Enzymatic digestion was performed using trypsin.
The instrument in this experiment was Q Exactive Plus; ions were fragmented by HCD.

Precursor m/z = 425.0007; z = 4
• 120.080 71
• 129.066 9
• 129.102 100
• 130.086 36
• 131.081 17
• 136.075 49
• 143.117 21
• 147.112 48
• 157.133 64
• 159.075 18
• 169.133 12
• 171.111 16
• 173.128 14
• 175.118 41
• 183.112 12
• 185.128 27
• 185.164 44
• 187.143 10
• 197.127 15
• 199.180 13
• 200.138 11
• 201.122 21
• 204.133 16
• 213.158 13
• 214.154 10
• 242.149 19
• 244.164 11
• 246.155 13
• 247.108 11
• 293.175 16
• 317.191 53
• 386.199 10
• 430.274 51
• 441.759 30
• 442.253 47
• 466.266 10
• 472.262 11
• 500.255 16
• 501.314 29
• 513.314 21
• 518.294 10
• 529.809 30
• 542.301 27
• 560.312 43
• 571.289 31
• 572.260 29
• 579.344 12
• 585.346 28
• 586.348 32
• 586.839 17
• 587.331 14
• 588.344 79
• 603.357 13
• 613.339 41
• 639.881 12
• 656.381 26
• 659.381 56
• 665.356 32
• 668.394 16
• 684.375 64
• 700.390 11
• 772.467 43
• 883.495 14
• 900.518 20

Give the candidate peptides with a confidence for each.
LGRSAGAAIQLVAREGK
ID confidence: high

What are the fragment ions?
y(1)-H2O at 129.102; y(1)-NH3 at 130.086; a(2) at 143.117; y(1) at 147.112; b(2) at 171.111; y(2) at 204.133; y(8)-H2O 2+ at 441.759; y(8)-NH3 2+ at 442.253; b(6) at 542.301; y(5) at 560.312; a(7) at 585.346; b(7) at 613.339; a(8) at 656.381; y(6) at 659.381; b(8) at 684.375; y(7) at 772.467; y(8)-NH3 at 883.495; y(8) at 900.518

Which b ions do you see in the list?
b2, b6, b7 and b8.

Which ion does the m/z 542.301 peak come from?
For m/z 542.301, the assignment is b(6): the first 6 residues (LGRSAG), charge 1+.

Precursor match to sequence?
Error in ppm: -0.4 (calculated m/z 425.0009).